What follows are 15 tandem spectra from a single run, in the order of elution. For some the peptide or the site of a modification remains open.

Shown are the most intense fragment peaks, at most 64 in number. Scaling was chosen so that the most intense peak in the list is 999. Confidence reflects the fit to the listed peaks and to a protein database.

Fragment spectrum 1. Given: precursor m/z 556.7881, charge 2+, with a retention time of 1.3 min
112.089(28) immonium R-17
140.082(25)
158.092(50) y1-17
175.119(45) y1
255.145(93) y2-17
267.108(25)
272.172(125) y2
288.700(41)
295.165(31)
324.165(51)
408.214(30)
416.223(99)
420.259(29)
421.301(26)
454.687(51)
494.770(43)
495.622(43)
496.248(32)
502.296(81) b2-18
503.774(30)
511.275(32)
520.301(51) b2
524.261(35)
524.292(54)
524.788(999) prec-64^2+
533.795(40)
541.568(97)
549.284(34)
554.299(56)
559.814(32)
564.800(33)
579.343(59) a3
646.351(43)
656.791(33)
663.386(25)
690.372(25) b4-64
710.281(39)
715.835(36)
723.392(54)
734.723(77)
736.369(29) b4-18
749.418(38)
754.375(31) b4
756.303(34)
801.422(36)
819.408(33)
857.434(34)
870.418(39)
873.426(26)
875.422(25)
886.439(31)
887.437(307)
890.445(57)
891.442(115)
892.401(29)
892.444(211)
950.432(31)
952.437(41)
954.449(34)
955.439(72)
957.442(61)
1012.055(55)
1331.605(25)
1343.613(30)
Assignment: [TMTpro]-NTSM[Oxidation]SPR (0.90)
Modifications: a TMTpro tag on the N-terminus and oxidation on M4; Calculated mass: 1111.5616 Da; Mass error: -0.0 ppm; Matched intensity: 38%; Precursor neutral mass: 1111.562 Da

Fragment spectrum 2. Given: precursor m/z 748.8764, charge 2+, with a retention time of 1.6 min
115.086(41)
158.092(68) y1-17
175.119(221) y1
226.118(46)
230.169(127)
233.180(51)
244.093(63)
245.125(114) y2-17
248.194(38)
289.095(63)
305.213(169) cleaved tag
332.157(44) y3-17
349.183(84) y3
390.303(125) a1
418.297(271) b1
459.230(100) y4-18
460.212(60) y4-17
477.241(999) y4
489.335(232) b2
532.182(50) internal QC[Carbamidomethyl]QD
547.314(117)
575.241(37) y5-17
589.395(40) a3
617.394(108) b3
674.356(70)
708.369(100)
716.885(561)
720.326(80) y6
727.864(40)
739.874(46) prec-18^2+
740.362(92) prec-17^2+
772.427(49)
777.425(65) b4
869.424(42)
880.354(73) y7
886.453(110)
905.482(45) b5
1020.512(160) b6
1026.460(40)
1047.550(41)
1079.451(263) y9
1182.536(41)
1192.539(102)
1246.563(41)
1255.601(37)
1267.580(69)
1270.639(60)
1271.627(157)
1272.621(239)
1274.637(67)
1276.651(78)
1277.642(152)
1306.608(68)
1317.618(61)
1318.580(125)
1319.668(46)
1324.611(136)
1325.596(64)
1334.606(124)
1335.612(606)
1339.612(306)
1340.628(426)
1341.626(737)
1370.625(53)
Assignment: [TMTpro]-LAQC[Carbamidomethyl]QDQSSR (0.99)
Modifications: a TMTpro tag on the N-terminus and carbamidomethylation on C4; Calculated mass: 1495.7374 Da; Mass error: +0.6 ppm; Matched intensity: 40%; Precursor neutral mass: 1495.738 Da

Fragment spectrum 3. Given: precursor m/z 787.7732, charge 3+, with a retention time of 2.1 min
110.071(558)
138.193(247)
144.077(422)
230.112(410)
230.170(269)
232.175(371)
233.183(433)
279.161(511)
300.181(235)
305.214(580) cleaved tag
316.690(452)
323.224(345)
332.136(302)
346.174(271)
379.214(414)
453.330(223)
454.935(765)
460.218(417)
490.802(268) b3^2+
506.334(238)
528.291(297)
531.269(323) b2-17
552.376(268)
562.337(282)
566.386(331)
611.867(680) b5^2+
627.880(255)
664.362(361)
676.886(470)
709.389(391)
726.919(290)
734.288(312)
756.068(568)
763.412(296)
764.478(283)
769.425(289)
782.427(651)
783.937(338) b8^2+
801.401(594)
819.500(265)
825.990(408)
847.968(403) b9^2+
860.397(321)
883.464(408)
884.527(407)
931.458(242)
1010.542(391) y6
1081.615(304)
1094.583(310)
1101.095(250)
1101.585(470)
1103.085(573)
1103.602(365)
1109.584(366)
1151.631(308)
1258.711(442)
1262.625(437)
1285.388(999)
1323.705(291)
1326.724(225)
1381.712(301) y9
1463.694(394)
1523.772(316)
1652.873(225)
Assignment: [TMTpro]-QDK[TMTpro]IEEQSQSEK[TMTpro] (0.90)
Modifications: a TMTpro tag on the N-terminus, a TMTpro tag on K3 and a TMTpro tag on K12; Calculated mass: 2360.3005 Da; Mass error: -1.2 ppm; Matched intensity: 13%; Precursor neutral mass: 2360.298 Da

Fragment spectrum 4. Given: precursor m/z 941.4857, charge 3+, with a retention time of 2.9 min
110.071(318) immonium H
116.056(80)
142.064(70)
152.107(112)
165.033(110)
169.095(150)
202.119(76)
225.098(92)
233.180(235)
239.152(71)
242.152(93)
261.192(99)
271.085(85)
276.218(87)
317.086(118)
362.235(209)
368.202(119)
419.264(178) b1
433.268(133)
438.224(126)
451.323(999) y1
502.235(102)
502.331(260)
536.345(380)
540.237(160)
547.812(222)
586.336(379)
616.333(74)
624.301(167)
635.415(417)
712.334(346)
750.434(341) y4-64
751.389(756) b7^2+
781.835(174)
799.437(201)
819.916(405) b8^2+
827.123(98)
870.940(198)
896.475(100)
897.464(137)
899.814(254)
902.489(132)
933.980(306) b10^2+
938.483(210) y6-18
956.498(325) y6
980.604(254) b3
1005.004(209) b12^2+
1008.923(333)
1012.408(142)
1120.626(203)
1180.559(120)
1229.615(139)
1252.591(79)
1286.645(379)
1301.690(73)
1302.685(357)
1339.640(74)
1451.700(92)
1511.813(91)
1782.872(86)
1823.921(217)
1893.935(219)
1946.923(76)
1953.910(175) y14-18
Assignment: [TMTpro]-NK[TMTpro]EDQYDHLDAADM[Oxidation]TK[TMTpro] (0.90)
Modifications: a TMTpro tag on the N-terminus, a TMTpro tag on K2, oxidation on M14 and a TMTpro tag on K16; Calculated mass: 2821.4374 Da; Mass error: -0.8 ppm; Matched intensity: 34%; Precursor neutral mass: 2821.435 Da

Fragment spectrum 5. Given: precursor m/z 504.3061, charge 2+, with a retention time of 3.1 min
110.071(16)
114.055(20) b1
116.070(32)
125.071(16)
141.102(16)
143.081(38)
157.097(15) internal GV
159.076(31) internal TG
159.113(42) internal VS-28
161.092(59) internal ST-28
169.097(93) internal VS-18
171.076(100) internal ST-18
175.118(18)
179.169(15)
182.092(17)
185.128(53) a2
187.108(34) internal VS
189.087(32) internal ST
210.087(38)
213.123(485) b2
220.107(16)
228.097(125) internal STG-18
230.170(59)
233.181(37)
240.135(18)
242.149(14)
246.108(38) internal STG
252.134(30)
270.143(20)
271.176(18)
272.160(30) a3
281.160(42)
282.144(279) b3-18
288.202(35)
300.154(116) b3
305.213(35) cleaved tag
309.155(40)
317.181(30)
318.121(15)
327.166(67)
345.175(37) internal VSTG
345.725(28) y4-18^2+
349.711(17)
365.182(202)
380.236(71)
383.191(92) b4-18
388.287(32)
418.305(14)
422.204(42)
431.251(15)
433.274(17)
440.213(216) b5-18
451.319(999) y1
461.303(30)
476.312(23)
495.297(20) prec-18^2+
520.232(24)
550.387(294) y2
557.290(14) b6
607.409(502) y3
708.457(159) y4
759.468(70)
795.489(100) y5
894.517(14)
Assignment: [Acetyl]-AVSTGVK[TMTpro] (0.99)
Modifications: acetylation on the N-terminus and a TMTpro tag on K7; Calculated mass: 1006.5984 Da; Mass error: -0.7 ppm; Matched intensity: 77%; Precursor neutral mass: 1006.598 Da

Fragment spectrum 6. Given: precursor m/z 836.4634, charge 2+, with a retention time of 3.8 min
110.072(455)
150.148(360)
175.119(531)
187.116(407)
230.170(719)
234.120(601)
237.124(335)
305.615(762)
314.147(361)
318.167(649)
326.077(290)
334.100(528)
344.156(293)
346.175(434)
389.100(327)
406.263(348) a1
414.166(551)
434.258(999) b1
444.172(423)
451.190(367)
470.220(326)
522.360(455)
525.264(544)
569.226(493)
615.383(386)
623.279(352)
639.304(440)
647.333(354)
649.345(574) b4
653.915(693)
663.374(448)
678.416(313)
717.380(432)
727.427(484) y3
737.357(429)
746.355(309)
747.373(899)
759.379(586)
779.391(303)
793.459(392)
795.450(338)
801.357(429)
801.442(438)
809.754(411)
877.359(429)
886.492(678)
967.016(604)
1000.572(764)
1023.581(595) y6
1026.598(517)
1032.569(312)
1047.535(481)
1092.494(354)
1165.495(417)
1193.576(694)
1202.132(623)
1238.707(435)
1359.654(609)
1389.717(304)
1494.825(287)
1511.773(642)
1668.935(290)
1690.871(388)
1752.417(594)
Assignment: [TMTpro]-EAGSPAQEFK[TMTpro] (0.90)
Modifications: a TMTpro tag on the N-terminus and a TMTpro tag on K10; Calculated mass: 1670.9125 Da; Mass error: -0.1 ppm; Matched intensity: 10%; Precursor neutral mass: 1670.912 Da

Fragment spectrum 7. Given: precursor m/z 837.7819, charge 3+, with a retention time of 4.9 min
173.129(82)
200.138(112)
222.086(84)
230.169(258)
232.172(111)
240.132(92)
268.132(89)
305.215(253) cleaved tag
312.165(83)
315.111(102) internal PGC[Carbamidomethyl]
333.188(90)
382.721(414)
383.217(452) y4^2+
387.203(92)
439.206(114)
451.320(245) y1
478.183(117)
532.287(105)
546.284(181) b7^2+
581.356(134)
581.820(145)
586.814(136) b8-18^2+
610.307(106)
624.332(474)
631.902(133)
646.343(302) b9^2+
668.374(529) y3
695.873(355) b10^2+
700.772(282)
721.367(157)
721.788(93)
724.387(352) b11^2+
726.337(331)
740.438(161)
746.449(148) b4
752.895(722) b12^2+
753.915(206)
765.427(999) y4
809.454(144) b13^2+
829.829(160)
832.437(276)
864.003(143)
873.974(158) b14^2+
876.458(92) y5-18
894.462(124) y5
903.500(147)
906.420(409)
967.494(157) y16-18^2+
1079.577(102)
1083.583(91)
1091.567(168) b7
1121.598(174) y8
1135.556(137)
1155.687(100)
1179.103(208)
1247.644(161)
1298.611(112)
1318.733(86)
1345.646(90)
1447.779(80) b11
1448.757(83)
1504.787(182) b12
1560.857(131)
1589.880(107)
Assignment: [TMTpro]-VRGEESEVTVGGLEPGC[Carbamidomethyl]K[TMTpro] (0.99)
Modifications: a TMTpro tag on the N-terminus, carbamidomethylation on C17 and a TMTpro tag on K18; Calculated mass: 2510.3296 Da; Mass error: -2.3 ppm; Matched intensity: 48%; Precursor neutral mass: 2510.324 Da

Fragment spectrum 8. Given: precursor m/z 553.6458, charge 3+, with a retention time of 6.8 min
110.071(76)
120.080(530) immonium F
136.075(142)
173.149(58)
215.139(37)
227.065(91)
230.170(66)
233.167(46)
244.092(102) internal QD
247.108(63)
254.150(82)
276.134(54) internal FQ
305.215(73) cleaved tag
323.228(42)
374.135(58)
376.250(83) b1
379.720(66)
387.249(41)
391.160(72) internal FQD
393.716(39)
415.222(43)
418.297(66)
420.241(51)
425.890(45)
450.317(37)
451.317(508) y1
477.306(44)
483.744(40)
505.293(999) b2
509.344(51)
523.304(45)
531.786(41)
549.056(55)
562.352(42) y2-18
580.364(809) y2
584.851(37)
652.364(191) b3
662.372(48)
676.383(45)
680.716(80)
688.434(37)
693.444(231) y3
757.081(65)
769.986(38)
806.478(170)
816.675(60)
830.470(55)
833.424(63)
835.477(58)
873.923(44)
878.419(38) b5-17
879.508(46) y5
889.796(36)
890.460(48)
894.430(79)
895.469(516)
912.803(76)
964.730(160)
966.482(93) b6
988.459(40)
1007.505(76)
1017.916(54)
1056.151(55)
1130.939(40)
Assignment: [TMTpro]-AEFQDALEK[TMTpro] (0.99)
Modifications: a TMTpro tag on the N-terminus and a TMTpro tag on K9; Calculated mass: 1657.9172 Da; Mass error: -1.0 ppm; Matched intensity: 53%; Precursor neutral mass: 1657.916 Da

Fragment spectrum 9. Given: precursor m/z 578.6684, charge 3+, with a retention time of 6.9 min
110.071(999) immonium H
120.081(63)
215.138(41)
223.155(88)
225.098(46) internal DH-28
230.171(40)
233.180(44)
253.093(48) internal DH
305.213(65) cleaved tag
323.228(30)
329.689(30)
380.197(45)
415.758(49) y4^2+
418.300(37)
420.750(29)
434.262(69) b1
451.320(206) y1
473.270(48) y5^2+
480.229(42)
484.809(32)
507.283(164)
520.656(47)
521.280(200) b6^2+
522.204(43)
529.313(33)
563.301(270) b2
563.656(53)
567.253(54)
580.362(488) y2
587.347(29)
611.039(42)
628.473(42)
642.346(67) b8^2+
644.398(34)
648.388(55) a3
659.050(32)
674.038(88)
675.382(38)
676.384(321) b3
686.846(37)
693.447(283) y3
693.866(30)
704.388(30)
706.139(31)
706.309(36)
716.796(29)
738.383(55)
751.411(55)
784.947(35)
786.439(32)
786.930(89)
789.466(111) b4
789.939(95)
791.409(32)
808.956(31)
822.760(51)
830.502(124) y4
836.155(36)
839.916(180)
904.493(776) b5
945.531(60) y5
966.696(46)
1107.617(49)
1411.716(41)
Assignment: [TMTpro]-EELLDHLEK[TMTpro] (0.99)
Modifications: a TMTpro tag on the N-terminus and a TMTpro tag on K9; Calculated mass: 1732.9856 Da; Mass error: -1.3 ppm; Matched intensity: 66%; Precursor neutral mass: 1732.983 Da

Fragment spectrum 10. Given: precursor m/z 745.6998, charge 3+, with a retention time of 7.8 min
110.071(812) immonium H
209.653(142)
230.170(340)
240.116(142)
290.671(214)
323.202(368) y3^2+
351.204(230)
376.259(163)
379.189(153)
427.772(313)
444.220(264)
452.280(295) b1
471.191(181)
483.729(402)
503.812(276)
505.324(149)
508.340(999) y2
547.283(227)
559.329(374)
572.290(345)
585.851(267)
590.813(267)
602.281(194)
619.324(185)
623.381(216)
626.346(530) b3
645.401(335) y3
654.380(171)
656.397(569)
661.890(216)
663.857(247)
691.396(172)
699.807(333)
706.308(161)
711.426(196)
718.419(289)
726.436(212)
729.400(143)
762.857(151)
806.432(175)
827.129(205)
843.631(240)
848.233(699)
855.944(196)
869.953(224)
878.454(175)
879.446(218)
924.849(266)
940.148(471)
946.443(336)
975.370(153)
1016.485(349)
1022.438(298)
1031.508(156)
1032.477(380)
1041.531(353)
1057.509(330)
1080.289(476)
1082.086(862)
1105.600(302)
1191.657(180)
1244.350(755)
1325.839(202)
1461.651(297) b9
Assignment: [TMTpro]-FSSWEDFEEEHGK[TMTpro] (0.90)
Modifications: a TMTpro tag on the N-terminus and a TMTpro tag on K13; Calculated mass: 2234.0777 Da; Mass error: -0.1 ppm; Matched intensity: 19%; Precursor neutral mass: 2234.078 Da

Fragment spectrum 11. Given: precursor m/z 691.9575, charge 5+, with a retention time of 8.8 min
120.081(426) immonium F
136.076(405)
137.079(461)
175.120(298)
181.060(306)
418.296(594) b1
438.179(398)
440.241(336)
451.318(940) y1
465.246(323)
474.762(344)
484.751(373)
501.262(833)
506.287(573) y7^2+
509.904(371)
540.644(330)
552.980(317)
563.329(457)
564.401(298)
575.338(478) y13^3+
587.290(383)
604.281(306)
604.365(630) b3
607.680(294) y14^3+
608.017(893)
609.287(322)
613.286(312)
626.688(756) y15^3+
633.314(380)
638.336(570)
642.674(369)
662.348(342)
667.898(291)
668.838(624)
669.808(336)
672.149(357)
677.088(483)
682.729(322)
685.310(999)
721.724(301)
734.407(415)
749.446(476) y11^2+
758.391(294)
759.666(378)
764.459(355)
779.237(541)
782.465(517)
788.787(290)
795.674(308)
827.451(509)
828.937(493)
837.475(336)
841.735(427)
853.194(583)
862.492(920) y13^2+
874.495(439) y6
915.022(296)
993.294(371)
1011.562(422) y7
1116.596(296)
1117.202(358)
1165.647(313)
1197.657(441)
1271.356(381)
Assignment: [TMTpro]-IGEEQSAEDAEDGPPELLFIHGGHTAK[TMTpro] (0.90)
Modifications: a TMTpro tag on the N-terminus and a TMTpro tag on K27; Calculated mass: 3454.7502 Da; Mass error: +0.3 ppm; Matched intensity: 25%; Precursor neutral mass: 3454.751 Da

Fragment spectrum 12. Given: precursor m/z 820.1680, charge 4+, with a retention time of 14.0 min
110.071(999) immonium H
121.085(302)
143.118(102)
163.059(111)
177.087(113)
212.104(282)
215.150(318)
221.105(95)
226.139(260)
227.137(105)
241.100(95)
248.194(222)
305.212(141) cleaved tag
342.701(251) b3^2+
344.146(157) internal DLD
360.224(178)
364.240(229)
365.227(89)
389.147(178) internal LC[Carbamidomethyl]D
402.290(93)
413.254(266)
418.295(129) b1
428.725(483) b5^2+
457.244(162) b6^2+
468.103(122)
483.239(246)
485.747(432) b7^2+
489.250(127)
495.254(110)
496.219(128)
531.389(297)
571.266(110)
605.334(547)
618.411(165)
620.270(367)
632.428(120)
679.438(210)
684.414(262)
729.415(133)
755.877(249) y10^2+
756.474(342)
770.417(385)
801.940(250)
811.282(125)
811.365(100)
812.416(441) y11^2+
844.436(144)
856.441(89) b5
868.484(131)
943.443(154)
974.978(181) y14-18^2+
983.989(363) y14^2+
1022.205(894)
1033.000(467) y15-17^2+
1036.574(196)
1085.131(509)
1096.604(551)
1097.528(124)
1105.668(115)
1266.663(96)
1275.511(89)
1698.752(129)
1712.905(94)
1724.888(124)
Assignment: [TMTpro]-LEHGDGGILDLDDILC[Carbamidomethyl]DVADDK[TMTpro]DR (0.90)
Modifications: a TMTpro tag on the N-terminus, carbamidomethylation on C16 and a TMTpro tag on K22; Calculated mass: 3276.6429 Da; Mass error: -0.0 ppm; Matched intensity: 31%; Precursor neutral mass: 3276.643 Da

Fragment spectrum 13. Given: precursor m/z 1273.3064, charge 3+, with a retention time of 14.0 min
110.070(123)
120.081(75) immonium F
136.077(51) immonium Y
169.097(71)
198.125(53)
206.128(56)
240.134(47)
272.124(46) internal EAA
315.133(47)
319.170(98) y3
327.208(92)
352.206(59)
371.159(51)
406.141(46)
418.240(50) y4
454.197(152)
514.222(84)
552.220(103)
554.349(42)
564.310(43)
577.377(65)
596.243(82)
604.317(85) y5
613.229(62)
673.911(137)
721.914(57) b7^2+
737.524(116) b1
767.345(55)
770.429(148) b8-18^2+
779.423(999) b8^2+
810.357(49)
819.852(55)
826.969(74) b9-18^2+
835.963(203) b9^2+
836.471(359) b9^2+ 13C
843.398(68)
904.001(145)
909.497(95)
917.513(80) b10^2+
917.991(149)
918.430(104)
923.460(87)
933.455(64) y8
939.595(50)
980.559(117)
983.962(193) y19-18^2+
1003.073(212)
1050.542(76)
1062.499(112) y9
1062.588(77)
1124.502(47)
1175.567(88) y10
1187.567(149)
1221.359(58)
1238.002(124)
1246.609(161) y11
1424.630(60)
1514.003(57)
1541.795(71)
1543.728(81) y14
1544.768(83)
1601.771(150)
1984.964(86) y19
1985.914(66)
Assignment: [TMTpro]-K[TMTpro]SDLFQDDLYPDTAGPEAALEAEEWVSGR (0.90)
Modifications: a TMTpro tag on the N-terminus and a TMTpro tag on K1; Calculated mass: 3816.8980 Da; Mass error: -0.2 ppm; Matched intensity: 47%; Precursor neutral mass: 3816.897 Da

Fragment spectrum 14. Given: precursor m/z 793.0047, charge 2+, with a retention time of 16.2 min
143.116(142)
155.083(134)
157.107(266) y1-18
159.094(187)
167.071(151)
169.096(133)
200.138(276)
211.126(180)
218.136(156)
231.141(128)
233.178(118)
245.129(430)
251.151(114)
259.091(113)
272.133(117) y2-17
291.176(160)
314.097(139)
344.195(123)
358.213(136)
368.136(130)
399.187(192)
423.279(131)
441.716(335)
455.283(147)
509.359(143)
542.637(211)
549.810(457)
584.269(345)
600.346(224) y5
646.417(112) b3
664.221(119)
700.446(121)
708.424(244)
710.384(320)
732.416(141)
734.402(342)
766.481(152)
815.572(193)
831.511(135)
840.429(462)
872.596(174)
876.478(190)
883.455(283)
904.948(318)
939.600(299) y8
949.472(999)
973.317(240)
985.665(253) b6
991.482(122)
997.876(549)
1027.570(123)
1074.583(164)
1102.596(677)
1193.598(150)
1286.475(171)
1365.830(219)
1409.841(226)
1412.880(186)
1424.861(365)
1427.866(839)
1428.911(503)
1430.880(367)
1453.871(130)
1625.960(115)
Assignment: [TMTpro]-ILDLLIPLTNR (0.60)
Precursor neutral mass: 1583.995 Da

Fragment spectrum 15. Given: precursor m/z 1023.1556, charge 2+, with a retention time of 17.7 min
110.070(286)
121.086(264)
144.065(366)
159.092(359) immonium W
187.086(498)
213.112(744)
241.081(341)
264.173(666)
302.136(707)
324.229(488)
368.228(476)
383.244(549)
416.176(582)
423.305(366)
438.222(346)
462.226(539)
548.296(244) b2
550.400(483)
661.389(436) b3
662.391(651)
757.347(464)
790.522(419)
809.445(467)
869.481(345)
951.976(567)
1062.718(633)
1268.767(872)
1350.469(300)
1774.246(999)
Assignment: [TMTpro]-ENLPLIVWLLVK[TMTpro] (0.60)
Precursor neutral mass: 2044.297 Da

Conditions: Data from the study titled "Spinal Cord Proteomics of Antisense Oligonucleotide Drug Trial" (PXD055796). Sample: Homo sapiens. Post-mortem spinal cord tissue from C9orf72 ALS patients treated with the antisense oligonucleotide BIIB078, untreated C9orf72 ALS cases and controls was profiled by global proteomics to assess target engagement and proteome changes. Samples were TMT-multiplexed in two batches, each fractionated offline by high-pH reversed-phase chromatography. The sample: run type: fraction series; material: spinal cord tissue; extract: high-pH reversed-phase peptide fraction; fraction: 62. Enzymatic digestion was performed using trypsin. Mass spectrometer Orbitrap Astral, fragmentation HCD.